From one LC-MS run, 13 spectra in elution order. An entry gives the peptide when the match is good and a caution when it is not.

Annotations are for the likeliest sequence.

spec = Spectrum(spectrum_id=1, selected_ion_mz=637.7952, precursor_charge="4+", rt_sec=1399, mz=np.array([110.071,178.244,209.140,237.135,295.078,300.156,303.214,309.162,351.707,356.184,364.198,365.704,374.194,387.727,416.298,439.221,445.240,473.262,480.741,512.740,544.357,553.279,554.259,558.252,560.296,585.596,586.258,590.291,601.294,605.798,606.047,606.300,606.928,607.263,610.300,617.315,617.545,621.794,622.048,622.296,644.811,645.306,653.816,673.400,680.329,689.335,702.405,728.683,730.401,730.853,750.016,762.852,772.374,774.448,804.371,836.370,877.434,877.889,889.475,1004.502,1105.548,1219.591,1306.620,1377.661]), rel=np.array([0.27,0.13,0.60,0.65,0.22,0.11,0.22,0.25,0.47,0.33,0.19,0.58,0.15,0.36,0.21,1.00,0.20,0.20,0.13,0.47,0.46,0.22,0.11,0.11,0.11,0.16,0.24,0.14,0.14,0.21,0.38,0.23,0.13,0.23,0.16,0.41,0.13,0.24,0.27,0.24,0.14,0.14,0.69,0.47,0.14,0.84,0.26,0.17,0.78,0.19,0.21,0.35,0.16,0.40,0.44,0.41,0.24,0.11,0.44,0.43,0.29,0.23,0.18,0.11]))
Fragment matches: 303.214 [y2+ +RK] | 416.298 [y3+ +I] | 544.357 [y4+ +Q] | 673.400 [y5+ +E] | 774.448 [y6+ +T] | 387.727 [y6++] | 889.475 [y7+ +D] | 445.240 [y7++] | 1004.502 [y8+ +D] | 1105.548 [y9+ +T] | 553.279 [y9++] | 1219.591 [y10+ +N] | 610.300 [y10++] | 1306.620 [y11+ +S] | 653.816 [y11++] | 1377.661 [y12+ +A] | 689.335 [y12++] | 836.370 [y14++ +MM(diox)] | 606.928 [y15+++ +M(ox)] | 804.371 [y21+++] | 237.135 [b2+ +HV] | 374.194 [b3+ +H] | 473.262 [b4+ +V] | 560.296 [b5+ +S] | 617.315 [b6+ +G] | 309.162 [b6++] | 730.401 [b7+ +L] | 365.704 [b7++] | 877.434 [b8+ +M(ox)] | 439.221 [b8++] | 586.258 [b10++ +MM(diox)] | 601.294 [y10-H2O++] | 644.811 [y11-H2O++] | 645.306 [y11-NH3++] | 680.329 [y12-H2O++] | 356.184 [b3-H2O+] | 300.156 [b6-H2O++] | 209.140 [a2+] | 702.405 [a7+] | 621.794 [precursor-CH4SO++++] | 295.078 [internal MM(diox)] | 110.071 [Imm-H] | 607.263 [y15+++ isotope] | 622.048 [precursor-CH4SO++++ isotope] | 622.296 [precursor-CH4SO++++ 2nd isotope]
Top candidate: HVHVSGLM(ox)MM(diox)ASNTDDTEQIRK, probability 60% or HVHVSGLM(ox)M(diox)MASNTDDTEQIRK, probability 25%
Observed mass: 2547.152 Da

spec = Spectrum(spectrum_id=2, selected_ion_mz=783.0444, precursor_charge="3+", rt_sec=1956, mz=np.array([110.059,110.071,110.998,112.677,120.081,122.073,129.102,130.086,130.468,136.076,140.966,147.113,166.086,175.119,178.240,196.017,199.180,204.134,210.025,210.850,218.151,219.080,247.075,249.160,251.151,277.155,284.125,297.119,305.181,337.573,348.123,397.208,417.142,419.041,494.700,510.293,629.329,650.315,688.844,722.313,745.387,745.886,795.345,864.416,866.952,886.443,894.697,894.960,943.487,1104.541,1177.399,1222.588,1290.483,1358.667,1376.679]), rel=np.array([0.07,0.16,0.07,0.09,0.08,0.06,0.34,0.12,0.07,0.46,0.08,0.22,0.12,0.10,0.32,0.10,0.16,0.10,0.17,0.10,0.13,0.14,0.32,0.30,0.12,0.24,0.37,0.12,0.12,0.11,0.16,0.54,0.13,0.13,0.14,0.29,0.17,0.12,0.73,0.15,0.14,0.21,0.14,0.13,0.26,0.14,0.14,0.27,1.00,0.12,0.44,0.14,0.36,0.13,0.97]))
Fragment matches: 147.113 [y1+ +K] | 218.151 [y2+ +A] | 1376.679 [y12+] | 688.844 [y12++] | 745.387 [y13++ +I] | 894.960 [y16++ +GEL] | 943.487 [y17++ +P] | 247.075 [b2+ +MD] | 348.123 [b3+ +T] | 129.102 [y1-H2O+] | 130.086 [y1-NH3+] | 1358.667 [y12-H2O+] | 886.443 [y16-NH3++] | 219.080 [a2+] | 284.125 [internal PGE] | 397.208 [internal PGEL] | 510.293 [internal PGELI] | 136.076 [Imm-Y] | 745.886 [y13++ isotope]
Top candidate: MDTNPGELIPEEYRKP(ox)GEGAK, probability 35%
Observed mass: 2346.111 Da

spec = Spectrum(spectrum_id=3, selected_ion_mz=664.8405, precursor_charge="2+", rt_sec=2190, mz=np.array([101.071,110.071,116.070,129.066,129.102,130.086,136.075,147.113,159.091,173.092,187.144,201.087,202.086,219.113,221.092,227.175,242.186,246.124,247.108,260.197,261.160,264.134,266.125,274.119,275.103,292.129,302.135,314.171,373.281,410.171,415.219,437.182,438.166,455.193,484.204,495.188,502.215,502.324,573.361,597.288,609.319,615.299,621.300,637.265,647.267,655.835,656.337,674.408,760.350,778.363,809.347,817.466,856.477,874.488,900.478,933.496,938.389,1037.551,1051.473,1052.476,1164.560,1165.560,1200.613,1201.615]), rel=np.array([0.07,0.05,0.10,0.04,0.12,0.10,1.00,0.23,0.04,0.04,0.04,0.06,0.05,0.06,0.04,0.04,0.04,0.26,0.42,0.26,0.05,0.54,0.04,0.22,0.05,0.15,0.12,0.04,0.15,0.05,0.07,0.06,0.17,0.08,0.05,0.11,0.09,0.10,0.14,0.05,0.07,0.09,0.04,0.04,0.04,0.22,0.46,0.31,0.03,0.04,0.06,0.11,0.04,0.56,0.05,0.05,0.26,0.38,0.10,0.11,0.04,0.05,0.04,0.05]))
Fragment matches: 147.113 [y1+ +K] | 260.197 [y2+ +L] | 373.281 [y3+ +I] | 502.324 [y4+ +E] | 573.361 [y5+ +A] | 674.408 [y6+ +T] | 817.466 [y7+ +E(me)] | 874.488 [y8+ +G] | 1037.551 [y9+ +Y] | 1200.613 [y10+ +Y] | 292.129 [b2+ +QY] | 455.193 [b3+ +Y] | 129.102 [y1-H2O+] | 130.086 [y1-NH3+] | 242.186 [y2-H2O+] | 856.477 [y8-H2O+] | 274.119 [b2-H2O+] | 275.103 [b2-NH3+] | 437.182 [b3-H2O+] | 438.166 [b3-NH3+] | 495.188 [b4-NH3+] | 637.265 [b5-H2O+] | 809.347 [b7-H2O+] | 938.389 [b8-H2O+] | 1051.473 [b9-H2O+] | 1164.560 [b10-H2O+] | 101.071 [a1+] | 264.134 [a2+] | 655.835 [precursor-H2O++] | 173.092 [internal TA] | 201.087 [internal GE(me)] | 221.092 [internal YG] | 227.175 [internal IL] | 302.135 [internal GE(me)T] | 314.171 [internal AEI] | 415.219 [internal TAEI] | 136.075 [Imm-Y] | 1052.476 [b9-H2O+ isotope] | 1165.560 [b10-H2O+ isotope] | 1201.615 [y10+ isotope]
Top candidate: QYYGE(me)TAEILK, probability 90%
Mods: methylation on E5 | Bonds covered: 10 of 10 | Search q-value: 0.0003 | Observed mass: 1327.666 Da

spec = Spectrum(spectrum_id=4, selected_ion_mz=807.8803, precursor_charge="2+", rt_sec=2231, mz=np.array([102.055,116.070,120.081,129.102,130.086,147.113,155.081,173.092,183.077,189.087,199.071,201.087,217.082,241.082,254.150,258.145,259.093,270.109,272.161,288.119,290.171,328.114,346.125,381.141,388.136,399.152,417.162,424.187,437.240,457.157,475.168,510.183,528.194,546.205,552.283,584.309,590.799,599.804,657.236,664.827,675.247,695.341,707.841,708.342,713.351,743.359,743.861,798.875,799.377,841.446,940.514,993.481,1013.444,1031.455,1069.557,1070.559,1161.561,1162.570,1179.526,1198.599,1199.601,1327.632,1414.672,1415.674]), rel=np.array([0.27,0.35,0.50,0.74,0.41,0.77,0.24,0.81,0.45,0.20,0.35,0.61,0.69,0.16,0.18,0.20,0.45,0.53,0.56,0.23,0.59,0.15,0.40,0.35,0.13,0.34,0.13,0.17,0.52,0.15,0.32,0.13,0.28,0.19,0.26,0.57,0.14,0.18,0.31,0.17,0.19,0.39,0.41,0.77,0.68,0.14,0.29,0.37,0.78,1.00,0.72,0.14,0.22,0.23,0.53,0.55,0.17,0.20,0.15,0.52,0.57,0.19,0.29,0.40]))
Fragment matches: 147.113 [y1+ +K] | 290.171 [y2+ +E(me)] | 437.240 [y3+ +F] | 584.309 [y4+ +F] | 713.351 [y5+ +E] | 841.446 [y6+ +K] | 940.514 [y7+ +V] | 1069.557 [y8+ +E] | 1198.599 [y9+ +E] | 599.804 [y9++] | 1327.632 [y10+ +E] | 1414.672 [y11+ +S] | 707.841 [y11++] | 743.359 [y12++ +A] | 201.087 [b2+ +EA] | 288.119 [b3+ +S] | 417.162 [b4+ +E] | 546.205 [b5+ +E] | 675.247 [b6+ +E] | 1031.455 [b9+ +VKE] | 129.102 [y1-H2O+] | 130.086 [y1-NH3+] | 272.161 [y2-H2O+] | 695.341 [y5-H2O+] | 590.799 [y9-H2O++] | 183.077 [b2-H2O+] | 270.109 [b3-H2O+] | 399.152 [b4-H2O+] | 528.194 [b5-H2O+] | 657.236 [b6-H2O+] | 1013.444 [b9-H2O+] | 102.055 [a1+] | 173.092 [a2+] | 798.875 [precursor-H2O++] | 189.087 [internal SE-CO] | 199.071 [internal SE-H2O] | 217.082 [internal SE] | 241.082 [internal EE-H2O] | 258.145 [internal KE] | 259.093 [internal EE] | 328.114 [internal SEE-H2O] | 346.125 [internal SEE] | 388.136 [internal EEE] | 424.187 [internal EFF] | 475.168 [internal SEEE] | 552.283 [internal KEFF] | 120.081 [Imm-F] | 1070.559 [y8+ isotope] | 1199.601 [y9+ isotope] | 1415.674 [y11+ isotope]
Top candidate: EASEEEVKEFFE(me)K, probability 90%
Mods: methylation on E12 | Bonds covered: 12 of 12 | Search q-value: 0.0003 | Observed mass: 1613.746 Da

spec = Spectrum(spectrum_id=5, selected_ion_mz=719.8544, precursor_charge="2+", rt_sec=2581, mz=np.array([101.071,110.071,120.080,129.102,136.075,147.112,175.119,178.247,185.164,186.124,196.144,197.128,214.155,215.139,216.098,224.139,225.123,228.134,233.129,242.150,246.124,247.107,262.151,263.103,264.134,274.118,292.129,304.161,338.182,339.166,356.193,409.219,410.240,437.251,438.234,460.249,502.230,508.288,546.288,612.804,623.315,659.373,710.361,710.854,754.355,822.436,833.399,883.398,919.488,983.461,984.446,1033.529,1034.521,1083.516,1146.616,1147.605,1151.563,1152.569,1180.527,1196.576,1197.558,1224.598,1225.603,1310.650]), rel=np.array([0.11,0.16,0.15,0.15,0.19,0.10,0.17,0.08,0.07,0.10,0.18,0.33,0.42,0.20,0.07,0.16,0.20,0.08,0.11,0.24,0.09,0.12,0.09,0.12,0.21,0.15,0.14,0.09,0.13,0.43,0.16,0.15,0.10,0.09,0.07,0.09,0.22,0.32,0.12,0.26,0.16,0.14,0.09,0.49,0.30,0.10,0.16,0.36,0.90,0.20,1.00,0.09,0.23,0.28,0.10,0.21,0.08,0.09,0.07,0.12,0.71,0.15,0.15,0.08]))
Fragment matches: 175.119 [y1+ +R] | 262.151 [y2+ +S] | 409.219 [y3+ +F] | 508.288 [y4+ +V] | 623.315 [y5+ +D] | 754.355 [y6+ +M] | 883.398 [y7+ +Q(deam)] | 984.446 [y8+ +T] | 1083.516 [y9+ +V] | 1197.558 [y10+ +N] | 1310.650 [y11+ +L] | 242.150 [b2+ +QL] | 356.193 [b3+ +N] | 1180.527 [y10-NH3+] | 224.139 [b2-H2O+] | 225.123 [b2-NH3+] | 338.182 [b3-H2O+] | 339.166 [b3-NH3+] | 437.251 [b4-H2O+] | 438.234 [b4-NH3+] | 101.071 [a1+] | 214.155 [a2+] | 710.854 [precursor-H2O++] | 228.134 [internal LN] | 120.080 [Imm-F]
Top candidate: QLNVTQ(deam)MDVFSR, probability 99%
Mods: deamidation on Q6 | Bonds covered: 11 of 11 | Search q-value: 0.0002 | Observed mass: 1437.694 Da

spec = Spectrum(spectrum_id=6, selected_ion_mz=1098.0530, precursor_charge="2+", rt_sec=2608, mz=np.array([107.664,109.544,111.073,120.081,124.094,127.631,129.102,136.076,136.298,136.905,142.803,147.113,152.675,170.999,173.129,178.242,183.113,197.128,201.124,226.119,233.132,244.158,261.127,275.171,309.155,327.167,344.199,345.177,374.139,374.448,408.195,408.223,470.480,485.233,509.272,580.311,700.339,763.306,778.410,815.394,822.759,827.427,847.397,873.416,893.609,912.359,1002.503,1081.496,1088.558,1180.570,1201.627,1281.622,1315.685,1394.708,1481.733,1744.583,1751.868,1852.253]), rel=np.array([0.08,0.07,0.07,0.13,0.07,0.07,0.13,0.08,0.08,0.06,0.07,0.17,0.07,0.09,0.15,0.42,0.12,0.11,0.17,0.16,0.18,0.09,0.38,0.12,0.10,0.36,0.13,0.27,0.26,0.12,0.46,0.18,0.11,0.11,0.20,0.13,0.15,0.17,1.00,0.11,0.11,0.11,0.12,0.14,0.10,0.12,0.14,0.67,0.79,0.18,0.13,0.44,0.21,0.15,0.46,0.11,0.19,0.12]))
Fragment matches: 147.113 [y1+ +K] | 509.272 [y4+ +NTF] | 580.311 [y5+ +A] | 778.410 [y7+ +PT] | 1081.496 [y9+ +C(cam)E(me)] | 1180.570 [y10+ +V] | 1281.622 [y11+ +T] | 1394.708 [y12+ +L] | 1481.733 [y13+ +S] | 1751.868 [y16+ +NGV] | 345.177 [b4+] | 129.102 [y1-H2O+] | 226.119 [b3-H2O+] | 327.167 [b4-H2O+] | 485.233 [internal PTANT] | 120.081 [Imm-F]
Top candidate: GSVTVNGVSLTVC(cam)E(me)PTANTFK, probability 90%
Mods: carbamidomethylation on C13 and methylation on E14 | Bonds covered: 11 of 20 | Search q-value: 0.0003 | Observed mass: 2194.091 Da

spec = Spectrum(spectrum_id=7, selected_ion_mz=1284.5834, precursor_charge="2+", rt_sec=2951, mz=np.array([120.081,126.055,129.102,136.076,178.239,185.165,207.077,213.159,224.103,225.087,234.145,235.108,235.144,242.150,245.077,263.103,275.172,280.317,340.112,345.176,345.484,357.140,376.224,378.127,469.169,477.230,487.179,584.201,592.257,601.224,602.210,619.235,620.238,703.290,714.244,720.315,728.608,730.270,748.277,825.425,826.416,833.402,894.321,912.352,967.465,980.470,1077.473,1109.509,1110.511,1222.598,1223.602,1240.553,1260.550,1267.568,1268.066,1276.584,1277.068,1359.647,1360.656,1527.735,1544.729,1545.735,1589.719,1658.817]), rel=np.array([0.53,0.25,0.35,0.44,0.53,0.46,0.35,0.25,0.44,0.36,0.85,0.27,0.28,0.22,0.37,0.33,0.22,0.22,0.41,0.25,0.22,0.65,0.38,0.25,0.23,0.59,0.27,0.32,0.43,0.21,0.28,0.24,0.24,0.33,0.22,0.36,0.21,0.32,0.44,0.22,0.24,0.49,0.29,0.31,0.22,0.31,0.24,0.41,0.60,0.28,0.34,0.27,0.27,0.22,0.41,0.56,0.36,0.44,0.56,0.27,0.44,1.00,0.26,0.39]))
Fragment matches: 234.145 [y2+ +SK] | 477.230 [y4+ +NE] | 592.257 [y5+ +D] | 720.315 [y6+ +Q] | 833.402 [y7+ +I] | 980.470 [y8+ +F] | 1109.509 [y9+ +E] | 1222.598 [y10+ +I] | 1359.647 [y11+ +H] | 1544.729 [y13+ +GQ] | 357.140 [b3+ +(ac)-QAD] | 619.235 [b5+ +FD] | 748.277 [b6+ +E] | 129.102 [y1-H2O+] | 345.176 [y3-H2O+] | 703.290 [y6-NH3+] | 224.103 [b2-H2O+] | 225.087 [b2-NH3+] | 340.112 [b3-NH3+] | 487.179 [b4-NH3+] | 601.224 [b5-H2O+] | 602.210 [b5-NH3+] | 730.270 [b6-H2O+] | 894.321 [b7-NH3+] | 235.108 [internal DF-CO] | 242.150 [internal IQ] | 245.077 [internal DE] | 263.103 [internal DF] | 378.127 [internal DFD] | 120.081 [Imm-F] | 136.076 [Imm-Y] | 1223.602 [y10+ isotope] | 1360.656 [y11+ isotope]
Top candidate: (ac)-QADFDEYIGQHIEFIQDNESK, probability 45%
Observed mass: 2567.152 Da

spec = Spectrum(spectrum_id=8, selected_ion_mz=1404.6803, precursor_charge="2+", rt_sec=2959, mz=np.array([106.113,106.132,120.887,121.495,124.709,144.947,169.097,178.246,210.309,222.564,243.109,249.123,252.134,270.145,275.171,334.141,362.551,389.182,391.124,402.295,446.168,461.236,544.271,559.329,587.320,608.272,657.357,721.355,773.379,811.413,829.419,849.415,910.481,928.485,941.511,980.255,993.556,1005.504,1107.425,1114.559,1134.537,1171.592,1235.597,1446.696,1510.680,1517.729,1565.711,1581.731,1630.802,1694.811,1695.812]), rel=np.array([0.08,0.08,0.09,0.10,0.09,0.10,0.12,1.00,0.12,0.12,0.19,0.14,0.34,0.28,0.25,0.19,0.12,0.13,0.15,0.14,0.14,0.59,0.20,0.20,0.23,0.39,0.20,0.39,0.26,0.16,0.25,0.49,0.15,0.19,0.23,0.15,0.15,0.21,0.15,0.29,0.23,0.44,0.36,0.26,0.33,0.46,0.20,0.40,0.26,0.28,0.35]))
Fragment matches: 275.171 [y3+ +GAK] | 461.236 [y5+ +GE] | 608.272 [y6+ +M(ox)] | 721.355 [y7+ +L] | 849.415 [y8+ +Q] | 1005.504 [y10+ +GV] | 1134.537 [y11+ +E] | 1235.597 [y12+ +T] | 1510.680 [y14+ +GW(diox)] | 1581.731 [y15+ +A] | 1694.811 [y16+ +I] | 773.379 [b8+] | 1114.559 [b11+ +NQV] | 544.271 [y6-CH4SO+] | 657.357 [y7-CH4SO+] | 941.511 [y10-CH4SO+] | 1171.592 [y12-CH4SO+] | 1446.696 [y14-CH4SO+] | 1517.729 [y15-CH4SO+] | 1630.802 [y16-CH4SO+] | 252.134 [internal PAT-H2O] | 270.145 [internal PAT] | 587.320 [internal PATFGL] | 1695.812 [y16+ isotope]
Top candidate: GEPATFGLNQVIAGW(diox)TEGVQLM(ox)GEGAK, probability 40%
Observed mass: 2807.346 Da

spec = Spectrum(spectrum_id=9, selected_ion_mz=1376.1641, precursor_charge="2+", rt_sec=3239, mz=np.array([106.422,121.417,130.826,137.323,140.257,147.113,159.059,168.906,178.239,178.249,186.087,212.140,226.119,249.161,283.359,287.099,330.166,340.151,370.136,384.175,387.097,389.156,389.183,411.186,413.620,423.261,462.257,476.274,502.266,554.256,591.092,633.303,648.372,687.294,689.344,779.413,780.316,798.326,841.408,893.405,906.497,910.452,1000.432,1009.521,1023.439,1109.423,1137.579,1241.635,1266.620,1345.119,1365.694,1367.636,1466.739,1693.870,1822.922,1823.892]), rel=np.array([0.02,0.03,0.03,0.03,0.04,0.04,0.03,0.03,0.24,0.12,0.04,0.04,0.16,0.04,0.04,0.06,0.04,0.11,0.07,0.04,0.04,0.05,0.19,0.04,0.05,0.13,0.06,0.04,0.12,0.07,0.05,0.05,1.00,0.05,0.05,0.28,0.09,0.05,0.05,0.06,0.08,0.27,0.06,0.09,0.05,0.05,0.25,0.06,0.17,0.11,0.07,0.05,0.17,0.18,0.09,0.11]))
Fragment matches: 147.113 [y1+ +K] | 423.261 [y3+ +YI] | 648.372 [y5+ +PQ] | 779.413 [y6+ +M] | 910.452 [y7+ +M] | 1009.521 [y8+ +V] | 1137.579 [y10+ +GA] | 1266.620 [y11+ +E] | 1365.694 [y12+ +V] | 1466.739 [y13+ +T] | 1693.870 [y16+ +GGI] | 1822.922 [y17+ +E] | 340.151 [b3-H2O+] | 411.186 [b4-H2O+] | 798.326 [b8-H2O+] | 330.166 [a3+] | 226.119 [internal PQ] | 287.099 [internal N(deam)GN] | 389.183 [internal PQY] | 502.266 [internal PQYI]
Top candidate: ELDAN(deam)GNTLEGGITVEGAVMMPQYIK, probability 75% or ELDANGN(deam)TLEGGITVEGAVMMPQYIK, probability 15%
Observed mass: 2750.314 Da

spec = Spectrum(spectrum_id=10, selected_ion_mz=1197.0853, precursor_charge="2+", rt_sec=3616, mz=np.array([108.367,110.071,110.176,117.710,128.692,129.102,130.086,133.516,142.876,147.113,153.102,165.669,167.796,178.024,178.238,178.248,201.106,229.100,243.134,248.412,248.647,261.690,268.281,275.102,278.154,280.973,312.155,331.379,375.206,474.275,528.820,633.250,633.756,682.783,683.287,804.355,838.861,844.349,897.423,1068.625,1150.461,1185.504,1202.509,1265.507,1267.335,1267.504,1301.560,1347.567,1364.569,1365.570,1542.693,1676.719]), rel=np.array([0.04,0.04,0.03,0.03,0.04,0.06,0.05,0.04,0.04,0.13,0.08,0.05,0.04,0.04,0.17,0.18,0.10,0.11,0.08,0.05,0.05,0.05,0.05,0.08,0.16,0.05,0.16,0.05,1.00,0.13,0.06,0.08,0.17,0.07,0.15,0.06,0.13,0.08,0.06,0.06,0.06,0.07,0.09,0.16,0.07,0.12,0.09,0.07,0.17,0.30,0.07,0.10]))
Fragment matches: 147.113 [y1+ +K] | 278.154 [y2+ +M] | 375.206 [y3+ +P] | 474.275 [y4+ +V] | 1265.507 [b10+] | 633.250 [b10++] | 1364.569 [b11+ +V] | 682.783 [b11++] | 129.102 [y1-H2O+] | 130.086 [y1-NH3+] | 275.102 [b2-H2O+] | 844.349 [b7-CH4SO+] | 1542.693 [b13-CH4SO+] | 110.071 [Imm-H]
Top candidate: (ac)-YSTM(ox)THEELDVLESILVPMK, probability 35%
Observed mass: 2392.156 Da

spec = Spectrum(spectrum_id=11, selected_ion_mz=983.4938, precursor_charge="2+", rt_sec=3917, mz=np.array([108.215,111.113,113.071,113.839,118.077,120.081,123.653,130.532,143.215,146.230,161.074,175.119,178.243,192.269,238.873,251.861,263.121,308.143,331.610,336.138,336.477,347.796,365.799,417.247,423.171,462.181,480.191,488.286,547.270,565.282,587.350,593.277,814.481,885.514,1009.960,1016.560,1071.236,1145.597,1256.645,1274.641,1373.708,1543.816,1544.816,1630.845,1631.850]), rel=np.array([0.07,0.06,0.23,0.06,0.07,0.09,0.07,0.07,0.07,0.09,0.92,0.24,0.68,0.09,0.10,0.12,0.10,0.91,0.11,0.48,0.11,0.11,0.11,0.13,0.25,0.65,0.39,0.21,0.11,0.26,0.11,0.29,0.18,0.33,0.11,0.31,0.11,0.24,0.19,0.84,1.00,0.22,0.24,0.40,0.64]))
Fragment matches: 175.119 [y1+ +R] | 417.247 [y3+ +IE] | 488.286 [y4+ +A] | 587.350 [y5+ +V] | 814.481 [y7+ +QV] | 885.514 [y8+ +A] | 1016.560 [y9+ +M] | 1145.597 [y10+ +E] | 1274.641 [y11+ +E] | 1373.708 [y12+ +V] | 1543.816 [y14+ +GI] | 1630.845 [y15+ +S] | 336.138 [b2+ +(cam)-MF] | 423.171 [b3+ +S] | 480.191 [b4+ +G] | 593.277 [b5+ +I] | 1256.645 [y11-H2O+] | 462.181 [b4-H2O+] | 161.074 [a1+] | 308.143 [a2+] | 565.282 [a5+] | 120.081 [Imm-F] | 1544.816 [y14+ isotope] | 1631.850 [y15+ isotope]
Top candidate: (cam)-MFSGIVEEMAQVVAIER, probability 65% or M(cam)FSGIVEEMAQVVAIER, probability 10%
Observed mass: 1964.973 Da

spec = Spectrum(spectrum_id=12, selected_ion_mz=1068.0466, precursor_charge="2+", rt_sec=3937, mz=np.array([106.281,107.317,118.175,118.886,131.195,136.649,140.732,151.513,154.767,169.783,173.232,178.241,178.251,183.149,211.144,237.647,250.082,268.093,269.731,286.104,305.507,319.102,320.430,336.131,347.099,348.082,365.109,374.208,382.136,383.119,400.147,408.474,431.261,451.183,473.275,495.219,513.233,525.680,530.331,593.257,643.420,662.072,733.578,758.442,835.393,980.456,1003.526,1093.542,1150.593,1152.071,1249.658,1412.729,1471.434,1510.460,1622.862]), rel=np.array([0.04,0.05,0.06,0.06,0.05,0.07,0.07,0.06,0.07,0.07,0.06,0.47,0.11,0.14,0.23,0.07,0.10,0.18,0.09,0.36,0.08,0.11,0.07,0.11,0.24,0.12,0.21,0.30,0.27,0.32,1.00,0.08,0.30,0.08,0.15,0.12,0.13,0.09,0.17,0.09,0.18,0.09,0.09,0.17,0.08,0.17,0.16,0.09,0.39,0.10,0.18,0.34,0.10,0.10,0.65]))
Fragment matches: 431.261 [y4+] | 530.331 [y5+ +V] | 643.420 [y6+ +I] | 758.442 [y7+ +D] | 1003.526 [y9+ +NM] | 1150.593 [y10+ +F] | 1249.658 [y11+ +V] | 1412.729 [y12+ +Y] | 1622.862 [y14+ +PI] | 286.104 [b2+ +(ac)-EN] | 400.147 [b3+ +N] | 513.233 [b4+ +L] | 268.093 [b2-H2O+] | 382.136 [b3-H2O+] | 383.119 [b3-NH3+] | 495.219 [b4-H2O+] | 593.257 [b5-NH3+] | 183.149 [internal LP-CO] | 211.144 [internal LP] | 374.208 [internal PIY] | 473.275 [internal PIYV]
Top candidate: (ac)-ENNLPIYVFNMDIVGNLK, probability 75%
Observed mass: 2134.079 Da

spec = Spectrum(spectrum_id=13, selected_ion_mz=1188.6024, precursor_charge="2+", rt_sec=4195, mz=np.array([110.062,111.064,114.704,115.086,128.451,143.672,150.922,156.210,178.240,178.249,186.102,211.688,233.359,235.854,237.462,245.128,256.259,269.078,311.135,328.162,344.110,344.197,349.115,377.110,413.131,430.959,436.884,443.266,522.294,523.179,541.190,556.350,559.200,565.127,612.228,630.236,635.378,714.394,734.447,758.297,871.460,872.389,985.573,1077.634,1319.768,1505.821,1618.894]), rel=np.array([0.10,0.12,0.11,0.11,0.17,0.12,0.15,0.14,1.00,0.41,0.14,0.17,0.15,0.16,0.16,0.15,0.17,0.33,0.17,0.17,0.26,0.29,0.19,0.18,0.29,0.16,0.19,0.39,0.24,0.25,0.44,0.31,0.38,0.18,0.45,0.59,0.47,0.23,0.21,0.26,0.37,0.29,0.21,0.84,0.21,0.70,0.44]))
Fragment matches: 522.294 [y4+] | 635.378 [y5+ +I] | 734.447 [y6+ +V] | 1077.634 [y9+ +PFV] | 1319.768 [y11+ +EL] | 1505.821 [y13+ +GE] | 1618.894 [y14+ +L] | 344.110 [b3+ +(ac)-EDG] | 559.200 [b5+ +SQ] | 630.236 [b6+ +A] | 758.297 [b7+ +Q] | 269.078 [b2-H2O+] | 413.131 [b4-H2O+] | 541.190 [b5-H2O+] | 612.228 [b6-H2O+] | 245.128 [internal PF] | 328.162 [internal QAQ] | 344.197 [internal PFV] | 443.266 [internal PFVV] | 556.350 [internal PFVVI]
Top candidate: (ac)-EDGSQAQLGEELPFVVIEFVK, probability 90%
Mods: acetylation on the N-terminus | Bonds covered: 10 of 20 | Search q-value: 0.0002 | Observed mass: 2375.190 Da

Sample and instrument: The sample was obtained from Prevotella intermedia ATCC 25611 = DSM 20706. Sample conditions: strain: ATCC 25611. Digestion enzyme: trypsin. Spectra were recorded on Orbitrap Fusion Lumos using HCD fragmentation.